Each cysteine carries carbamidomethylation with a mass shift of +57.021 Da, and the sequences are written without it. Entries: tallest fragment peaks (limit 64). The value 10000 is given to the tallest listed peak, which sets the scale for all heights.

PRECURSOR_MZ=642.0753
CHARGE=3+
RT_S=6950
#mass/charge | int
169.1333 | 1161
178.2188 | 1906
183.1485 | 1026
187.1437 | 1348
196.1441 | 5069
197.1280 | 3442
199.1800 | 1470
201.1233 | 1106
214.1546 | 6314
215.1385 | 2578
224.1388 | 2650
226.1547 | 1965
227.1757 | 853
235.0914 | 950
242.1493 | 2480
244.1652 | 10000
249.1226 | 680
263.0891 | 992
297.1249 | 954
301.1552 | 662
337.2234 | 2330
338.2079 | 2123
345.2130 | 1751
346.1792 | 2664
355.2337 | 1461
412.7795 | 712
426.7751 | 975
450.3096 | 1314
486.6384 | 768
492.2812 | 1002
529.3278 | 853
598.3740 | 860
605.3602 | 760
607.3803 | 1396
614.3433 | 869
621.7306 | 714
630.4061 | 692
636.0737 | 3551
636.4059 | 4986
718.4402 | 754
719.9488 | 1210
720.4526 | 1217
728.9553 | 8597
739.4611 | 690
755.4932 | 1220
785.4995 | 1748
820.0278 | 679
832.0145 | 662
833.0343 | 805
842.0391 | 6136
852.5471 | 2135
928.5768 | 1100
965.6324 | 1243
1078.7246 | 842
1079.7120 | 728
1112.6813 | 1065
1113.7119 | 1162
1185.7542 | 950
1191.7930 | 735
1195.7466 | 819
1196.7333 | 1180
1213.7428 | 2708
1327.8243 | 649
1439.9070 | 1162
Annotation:
- 244.1652: y2
- 345.2130: y3
- 492.2812: y4
- 605.3602: y5
- 728.9553: y12^2
- 785.4995: y13^2
- 842.0391: y14^2
- 242.1493: b2
- 355.2337: b3
- 226.1547: y2-H2O
- 1195.7466: y10-NH3
- 719.9488: y12-H2O^2
- 833.0343: y14-H2O^2
- 224.1388: b2-H2O
- 337.2234: b3-H2O
- 338.2079: b3-NH3
- 450.3096: b4-H2O
- 214.1546: a2
- 636.0737: prec-H2O^3
- 636.4059: prec-NH3^3
- 199.1800: int(IL-CO)
- 227.1757: int(IL)
- 249.1226: int(FT)
- 529.3278: int(PFRK)
- 739.4611: int(PFRKPL)
- 720.4526: y12-H2O^2 M+1
Sequence: QILLPFRKPLIIFTPK, very strong, 99%
Modifications: none
Calculated mass: 1923.2074 Da
Error: -1.7 ppm
Matched intensity: 58%
Neutral mass: 1923.204 Da

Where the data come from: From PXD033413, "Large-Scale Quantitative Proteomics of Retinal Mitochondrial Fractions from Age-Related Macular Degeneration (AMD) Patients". Source organism: Homo sapiens. Sample conditions: material: retinal pigment epithelium, organelle-enriched fraction; clinical group: early AMD (Minnesota Grading System stage 2). Peptides were generated by digestion with trypsin. The measurements were made on Orbitrap Fusion Lumos.